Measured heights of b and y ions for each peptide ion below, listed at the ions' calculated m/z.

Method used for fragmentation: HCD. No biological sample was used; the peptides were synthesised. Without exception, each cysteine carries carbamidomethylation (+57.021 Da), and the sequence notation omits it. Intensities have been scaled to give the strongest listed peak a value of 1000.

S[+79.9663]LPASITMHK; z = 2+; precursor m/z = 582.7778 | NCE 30
mz=147.113 int=40 <y1>
mz=284.172 int=30 <y2>
mz=378.142 int=10 <b3>
mz=415.212 int=20 <y3>
mz=442.737 int=1000 <y8(2+)>
mz=499.279 int=10 <y9(2+)>
mz=516.260 int=60 <y4>
mz=629.344 int=30 <y5>
mz=716.376 int=160 <y6>
mz=787.413 int=130 <y7>
mz=884.466 int=280 <y8>

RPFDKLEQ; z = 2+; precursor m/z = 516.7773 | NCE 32
mz=147.076 int=1000 <y1>
mz=254.161 int=100 <b2>
mz=276.119 int=150 <y2>
mz=379.221 int=210 <b6(2+)>
mz=401.230 int=120 <b3>
mz=438.727 int=30 <y7(2+)>
mz=443.743 int=470 <b7(2+)>
mz=632.325 int=30 <y5>
mz=644.352 int=790 <b5>
mz=757.436 int=590 <b6>
mz=779.393 int=30 <y6>
mz=876.446 int=100 <y7>
mz=886.478 int=820 <b7>

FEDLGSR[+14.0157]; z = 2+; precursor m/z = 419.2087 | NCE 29
mz=189.135 int=70 <y1>
mz=276.167 int=30 <y2>
mz=277.118 int=210 <b2>
mz=333.188 int=290 <y3>
mz=392.145 int=160 <b3>
mz=446.272 int=380 <y4>
mz=561.299 int=1000 <y5>
mz=690.342 int=360 <y6>

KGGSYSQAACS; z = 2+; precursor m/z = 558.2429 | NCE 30
mz=106.050 int=80 <y1>
mz=266.081 int=810 <y2>
mz=337.118 int=50 <y3>
mz=354.669 int=80 <b7(2+)>
mz=390.188 int=230 <b8(2+)>
mz=408.155 int=30 <y4>
mz=425.706 int=160 <b9(2+)>
mz=493.241 int=80 <b5>
mz=580.273 int=50 <b6>
mz=708.331 int=220 <b7>
mz=779.368 int=440 <b8>
mz=850.405 int=1000 <b9>
mz=1010.436 int=80 <b10>

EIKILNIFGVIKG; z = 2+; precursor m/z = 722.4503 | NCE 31
mz=204.134 int=1000 <y2>
mz=243.134 int=110 <b2>
mz=317.218 int=380 <y3>
mz=371.229 int=180 <b3>
mz=473.308 int=240 <y5>
mz=484.313 int=520 <b4>
mz=514.811 int=90 <b9(2+)>
mz=597.397 int=160 <b5>
mz=601.387 int=750 <y11(2+)>
mz=620.377 int=350 <y6>
mz=657.929 int=150 <y12(2+)>
mz=711.440 int=80 <b6>
mz=733.461 int=180 <y7>
mz=847.504 int=520 <y8>
mz=960.588 int=970 <y9>
mz=1028.614 int=130 <b9>
mz=1073.672 int=580 <y10>
mz=1127.682 int=190 <b10>
mz=1201.767 int=220 <y11>
mz=1240.766 int=140 <b11>

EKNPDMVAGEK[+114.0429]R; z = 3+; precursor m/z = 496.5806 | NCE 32
mz=175.119 int=50 <y1>
mz=258.145 int=40 <b2>
mz=273.653 int=50 <y3(2+)>
mz=292.637 int=10 <b5(2+)>
mz=302.164 int=30 <y4(2+)>
mz=337.683 int=90 <y5(2+)>
mz=358.158 int=20 <b6(2+)>
mz=372.188 int=60 <b3>
mz=387.217 int=20 <y6(2+)>
mz=417.257 int=160 <y2>
mz=546.299 int=110 <y3>
mz=558.777 int=30 <y9(2+)>
mz=584.267 int=120 <b5>
mz=603.321 int=740 <y4>
mz=674.358 int=1000 <y5>
mz=715.308 int=210 <b6>
mz=773.426 int=140 <y6>
mz=814.376 int=40 <b7>
mz=904.467 int=40 <y7>
mz=1019.494 int=10 <y8>

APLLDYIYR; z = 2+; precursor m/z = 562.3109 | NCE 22
mz=169.097 int=250 <b2>
mz=175.119 int=30 <y1>
mz=282.181 int=250 <b3>
mz=338.182 int=50 <y2>
mz=395.265 int=160 <b4>
mz=451.266 int=50 <y3>
mz=478.266 int=90 <y7(2+)>
mz=510.292 int=100 <b5>
mz=526.792 int=1000 <y8(2+)>
mz=614.330 int=150 <y4>
mz=673.356 int=20 <b6>
mz=729.357 int=430 <y5>
mz=786.440 int=20 <b7>
mz=842.441 int=350 <y6>
mz=955.525 int=290 <y7>
mz=1052.578 int=20 <y8>

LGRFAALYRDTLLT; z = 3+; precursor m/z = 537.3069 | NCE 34
mz=120.066 int=620 <y1>
mz=171.113 int=40 <b2>
mz=233.150 int=90 <y2>
mz=273.163 int=20 <b5(2+)>
mz=327.214 int=50 <b3>
mz=365.224 int=10 <b7(2+)>
mz=446.756 int=140 <b8(2+)>
mz=474.282 int=20 <b4>
mz=524.806 int=240 <b9(2+)>
mz=582.320 int=380 <b10(2+)>
mz=616.357 int=90 <b6>
mz=632.844 int=630 <b11(2+)>
mz=689.385 int=1000 <b12(2+)>
mz=729.441 int=40 <b7>
mz=745.928 int=490 <b13(2+)>
mz=892.504 int=50 <b8>
mz=1048.605 int=30 <b9>
mz=1163.632 int=40 <b10>
mz=1264.680 int=40 <b11>

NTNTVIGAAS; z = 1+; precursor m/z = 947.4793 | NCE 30
mz=216.098 int=939 <b2>
mz=330.141 int=167 <b3>
mz=418.230 int=242 <y5>
mz=431.188 int=1000 <b4>
mz=530.257 int=470 <b5>
mz=643.341 int=151 <b6>
mz=700.362 int=121 <b7>
mz=771.400 int=91 <b8>

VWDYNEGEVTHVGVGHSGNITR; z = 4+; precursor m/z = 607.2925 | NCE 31
mz=175.119 int=140 <y1>
mz=276.167 int=50 <y2>
mz=286.155 int=450 <b2>
mz=314.170 int=70 <y9(3+)>
mz=389.251 int=50 <y3>
mz=392.707 int=70 <y7(2+)>
mz=401.182 int=170 <b3>
mz=411.886 int=40 <y12(3+)>
mz=421.217 int=120 <y8(2+)>
mz=445.569 int=40 <y13(3+)>
mz=478.592 int=50 <y14(3+)>
mz=499.262 int=210 <y10(2+)>
mz=540.613 int=120 <y16(3+)>
mz=548.797 int=170 <y11(2+)>
mz=560.315 int=230 <y5>
mz=583.627 int=30 <y17(3+)>
mz=617.326 int=320 <y12(2+)>
mz=621.642 int=140 <y18(3+)>
mz=647.347 int=340 <y6>
mz=667.850 int=480 <y13(2+)>
mz=675.996 int=150 <y19(3+)>
mz=714.338 int=190 <y20(3+)>
mz=717.384 int=390 <y14(2+)>
mz=776.365 int=90 <y21(3+)>
mz=781.905 int=120 <y15(2+)>
mz=784.406 int=80 <y7>
mz=810.416 int=1000 <y16(2+)>
mz=841.427 int=290 <y8>
mz=874.937 int=400 <y17(2+)>
mz=931.959 int=430 <y18(2+)>
mz=940.496 int=70 <y9>
mz=997.517 int=470 <y10>
mz=1013.490 int=100 <y19(2+)>
mz=1071.004 int=70 <y20(2+)>
mz=1096.586 int=160 <y11>
mz=1233.645 int=60 <y12>
mz=1334.692 int=50 <y13>

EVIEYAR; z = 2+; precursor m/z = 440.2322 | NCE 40
mz=175.119 int=680 <y1>
mz=246.156 int=190 <y2>
mz=409.219 int=730 <y3>
mz=538.262 int=1000 <y4>
mz=634.308 int=20 <b5>
mz=651.346 int=750 <y5>
mz=750.414 int=30 <y6>

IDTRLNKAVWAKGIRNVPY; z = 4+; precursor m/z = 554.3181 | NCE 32
mz=182.081 int=364 <y1>
mz=229.118 int=101 <b2>
mz=279.134 int=1000 <y2>
mz=421.248 int=51 <b7(2+)>
mz=456.767 int=111 <b8(2+)>
mz=473.777 int=81 <y8(2+)>
mz=485.281 int=131 <b13(3+)>
mz=486.267 int=30 <b4>
mz=506.301 int=71 <b9(2+)>
mz=509.296 int=131 <y9(2+)>
mz=539.307 int=20 <y14(3+)>
mz=575.009 int=20 <b15(3+)>
mz=599.351 int=121 <b5>
mz=602.335 int=172 <y10(2+)>
mz=613.023 int=192 <b16(3+)>
mz=634.859 int=61 <b11(2+)>
mz=646.046 int=626 <b17(3+)>
mz=648.346 int=51 <y5>
mz=651.870 int=121 <y11(2+)>
mz=662.718 int=344 <y17(3+)>
mz=678.397 int=51 <b18(3+)>
mz=687.388 int=121 <y12(2+)>
mz=698.907 int=30 <b12(2+)>
mz=701.060 int=758 <y18(3+)>
mz=713.394 int=61 <b6>
mz=727.417 int=20 <b13(2+)>
mz=751.436 int=51 <y13(2+)>
mz=761.430 int=30 <y6>
mz=818.452 int=222 <y7>
mz=841.489 int=40 <b7>
mz=912.526 int=101 <b8>
mz=919.031 int=20 <b16(2+)>
mz=946.547 int=81 <y8>
mz=1017.584 int=40 <y9>
mz=1203.663 int=30 <y10>

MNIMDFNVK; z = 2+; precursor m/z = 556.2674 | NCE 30
mz=147.113 int=80 <y1>
mz=246.091 int=1000 <b2>
mz=246.181 int=60 <y2>
mz=359.175 int=160 <b3>
mz=360.224 int=110 <y3>
mz=507.293 int=220 <y4>
mz=622.320 int=540 <y5>
mz=753.360 int=970 <y6>
mz=866.444 int=630 <y7>
mz=980.487 int=320 <y8>

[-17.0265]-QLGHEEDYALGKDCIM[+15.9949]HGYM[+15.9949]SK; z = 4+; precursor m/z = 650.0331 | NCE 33
mz=147.113 int=170 <y1>
mz=225.123 int=40 <b2>
mz=234.145 int=120 <y2>
mz=369.666 int=100 <y6(2+)>
mz=381.180 int=60 <y3>
mz=396.662 int=40 <b7(2+)>
mz=419.204 int=220 <b4>
mz=443.183 int=30 <y7(2+)>
mz=478.193 int=20 <b8(2+)>
mz=486.877 int=40 <y12(3+)>
mz=513.712 int=20 <b9(2+)>
mz=524.572 int=40 <y13(3+)>
mz=544.244 int=60 <y4>
mz=548.246 int=280 <b5>
mz=579.741 int=50 <y9(2+)>
mz=601.265 int=260 <y5>
mz=602.605 int=30 <y15(3+)>
mz=637.254 int=90 <y10(2+)>
mz=677.289 int=190 <b6>
mz=685.296 int=50 <b18(3+)>
mz=701.302 int=80 <y11(2+)>
mz=720.326 int=100 <b13(2+)>
mz=729.812 int=390 <y12(2+)>
mz=738.324 int=210 <y6>
mz=786.354 int=190 <y13(2+)>
mz=792.316 int=1000 <b7>
mz=800.341 int=80 <b14(2+)>
mz=821.873 int=50 <y14(2+)>
mz=955.379 int=520 <b8>
mz=998.443 int=40 <y8>
mz=1026.416 int=470 <b9>
mz=1139.500 int=60 <b10>
mz=1196.522 int=40 <b11>